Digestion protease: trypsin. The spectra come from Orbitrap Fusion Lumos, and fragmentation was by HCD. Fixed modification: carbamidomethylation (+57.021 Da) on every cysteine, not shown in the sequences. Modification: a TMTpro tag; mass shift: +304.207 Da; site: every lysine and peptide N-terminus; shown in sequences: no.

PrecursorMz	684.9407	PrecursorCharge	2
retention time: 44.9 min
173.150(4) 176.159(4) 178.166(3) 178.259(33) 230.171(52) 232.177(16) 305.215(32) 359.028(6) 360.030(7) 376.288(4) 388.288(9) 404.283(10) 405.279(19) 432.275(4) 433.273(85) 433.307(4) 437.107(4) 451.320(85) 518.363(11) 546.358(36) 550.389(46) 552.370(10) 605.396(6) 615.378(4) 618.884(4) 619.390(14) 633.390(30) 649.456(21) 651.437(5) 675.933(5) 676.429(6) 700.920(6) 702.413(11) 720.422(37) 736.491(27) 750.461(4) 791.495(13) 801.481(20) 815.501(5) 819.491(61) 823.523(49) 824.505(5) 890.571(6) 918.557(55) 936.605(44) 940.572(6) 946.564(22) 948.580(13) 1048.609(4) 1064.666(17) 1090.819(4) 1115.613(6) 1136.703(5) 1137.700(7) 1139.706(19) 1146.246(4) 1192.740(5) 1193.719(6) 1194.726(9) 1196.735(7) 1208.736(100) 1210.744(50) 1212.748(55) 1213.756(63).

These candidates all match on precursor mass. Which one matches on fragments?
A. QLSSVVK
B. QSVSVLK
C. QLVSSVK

A, peptide QLSSVVK. Matches (b and y ions) = 12 for A, 4 for B and 8 for C.

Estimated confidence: 99%
Identified fragments: 305.22 (whole tag), 405.28 (a1), 433.27 (b1), 433.31 (y1-H2O), 451.32 (y1), 518.36 (a2), 546.36 (b2), 550.39 (y2), 605.40 (a3), 615.38 (b3-H2O), 633.39 (b3), 649.46 (y3), 675.93 (precursor-H2O²⁺), 676.43 (precursor-NH3²⁺), 702.41 (b4-H2O), 720.42 (b4), 736.49 (y4), 791.50 (a5), 801.48 (b5-H2O), 819.49 (b5), 823.52 (y5), 918.56 (b6), 936.61 (y6)